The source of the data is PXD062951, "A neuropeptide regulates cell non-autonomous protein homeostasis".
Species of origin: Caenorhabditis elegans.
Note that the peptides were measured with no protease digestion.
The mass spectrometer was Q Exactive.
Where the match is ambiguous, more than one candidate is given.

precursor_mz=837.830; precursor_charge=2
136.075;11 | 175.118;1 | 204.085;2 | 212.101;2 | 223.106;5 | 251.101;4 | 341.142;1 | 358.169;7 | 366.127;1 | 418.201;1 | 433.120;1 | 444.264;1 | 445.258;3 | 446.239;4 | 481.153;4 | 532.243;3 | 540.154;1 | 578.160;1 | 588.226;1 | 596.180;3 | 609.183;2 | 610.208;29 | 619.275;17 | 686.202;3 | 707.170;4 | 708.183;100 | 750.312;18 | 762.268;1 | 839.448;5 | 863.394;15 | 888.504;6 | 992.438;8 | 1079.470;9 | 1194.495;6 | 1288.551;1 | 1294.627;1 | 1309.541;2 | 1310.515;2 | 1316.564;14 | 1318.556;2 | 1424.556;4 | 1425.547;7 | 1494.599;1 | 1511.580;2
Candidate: YSDDDSELMSNNER
Estimated probability: 0.99
Other possibilities: none in contention
Mods: none
Elemental formula: C65H99N19O31S
Monoisotopic mass: 1673.6475 Da
Bonds covered: 12 of 13
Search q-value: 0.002
Taxon: Caenorhabditis elegans
Observed mass: 1673.645 Da
Order not fixed by the main ion series: N12-E13
Peak annotations: imm. Y (136.075), y1 (175.118), a2 (223.106), b2 (251.101), b3 (366.127), y3 (418.201), internal SDDD (433.120), b4 (481.153), y4 (532.243), b5 (596.180), y5 (619.275), y6 (750.312), y7 (863.394), y8 (992.438), y9 (1079.470), y10 (1194.495), y12 (1424.556), y13 (1511.580)